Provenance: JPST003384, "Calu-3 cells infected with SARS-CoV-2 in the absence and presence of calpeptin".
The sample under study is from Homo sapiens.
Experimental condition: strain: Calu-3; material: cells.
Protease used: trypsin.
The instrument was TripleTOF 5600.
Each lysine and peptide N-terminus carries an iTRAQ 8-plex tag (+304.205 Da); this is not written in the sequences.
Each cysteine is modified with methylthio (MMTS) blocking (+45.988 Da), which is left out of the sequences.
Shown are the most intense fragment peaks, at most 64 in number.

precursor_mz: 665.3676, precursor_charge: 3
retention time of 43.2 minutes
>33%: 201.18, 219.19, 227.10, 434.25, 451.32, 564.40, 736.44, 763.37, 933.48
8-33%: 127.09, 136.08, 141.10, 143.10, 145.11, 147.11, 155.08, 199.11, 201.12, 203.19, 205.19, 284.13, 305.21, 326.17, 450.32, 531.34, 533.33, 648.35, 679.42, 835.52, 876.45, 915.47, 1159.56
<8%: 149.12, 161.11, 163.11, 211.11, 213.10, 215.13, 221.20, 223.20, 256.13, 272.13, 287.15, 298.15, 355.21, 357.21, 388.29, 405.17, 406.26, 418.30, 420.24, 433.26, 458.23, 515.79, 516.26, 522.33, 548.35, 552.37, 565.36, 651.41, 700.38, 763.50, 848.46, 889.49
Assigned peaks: y1 at 451.32; y2 at 564.40; y3 at 679.42; y4 at 736.44; y5 at 835.52; b1 at 434.25; b2 at 533.33; b3 at 648.35; b4 at 763.37; b5 at 876.45; b6 at 933.48; b8 at 1159.56; b6-H2O at 915.47; a1 at 406.26; a5 at 848.46; int. PE at 227.10; int. PEV at 326.17; whole tag at 305.21
Ranking: {"EVDDLGPEVGDIK": "confident, 99%"}
Formula: C73[13C]14H144N20[15N]2O30 | Theoretical neutral mass: 1993.0829 Da | Error: -1.0 ppm | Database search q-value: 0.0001 | Taxon: Homo sapiens | Measured neutral mass: 1993.081 Da